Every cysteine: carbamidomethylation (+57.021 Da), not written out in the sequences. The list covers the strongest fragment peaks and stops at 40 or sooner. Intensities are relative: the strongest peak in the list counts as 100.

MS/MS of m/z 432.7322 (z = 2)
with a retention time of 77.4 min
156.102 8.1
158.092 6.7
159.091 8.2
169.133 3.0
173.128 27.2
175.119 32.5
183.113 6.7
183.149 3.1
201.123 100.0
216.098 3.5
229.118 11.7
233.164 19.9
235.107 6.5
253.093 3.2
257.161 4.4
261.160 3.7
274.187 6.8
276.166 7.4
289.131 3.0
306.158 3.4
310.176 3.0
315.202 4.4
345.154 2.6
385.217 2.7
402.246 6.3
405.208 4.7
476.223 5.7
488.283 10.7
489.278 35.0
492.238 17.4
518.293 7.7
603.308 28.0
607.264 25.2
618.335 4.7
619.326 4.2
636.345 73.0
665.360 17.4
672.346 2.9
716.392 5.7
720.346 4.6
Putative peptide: DIFSQVR
Chance of being right: 0.99
Calculated monoisotopic mass: 863.4501 Da; Precursor mass error: -0.3 ppm; Explained intensity: 59%; Backbone bonds with an ion: 5 of 6; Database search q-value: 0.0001; Measured neutral mass: 863.450 Da; Stretches of unproven order: D1-I2
Labelled peaks: 175.119 -> y1 +R, 274.187 -> y2 +V, 402.246 -> y3 +Q, 489.278 -> y4 +S, 636.345 -> y5 +F, 229.118 -> b2 +DI, 158.092 -> y1-17, 257.161 -> y2-17, 385.217 -> y3-17, 618.335 -> y5-18, 201.123 -> a2, 216.098 -> internal SQ, 233.164 -> internal IF-28, 235.107 -> internal FS, 261.160 -> internal IF

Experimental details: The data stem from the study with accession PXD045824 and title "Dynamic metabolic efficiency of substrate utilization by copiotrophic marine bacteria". Species listed for the study: Alteromonas macleodii and Ruegeria pomeroyi DSS-3. The sample: strain: DSS-3; material: cells; medium: acetate. Digested with trypsin. Instrument for these spectra: Orbitrap Fusion.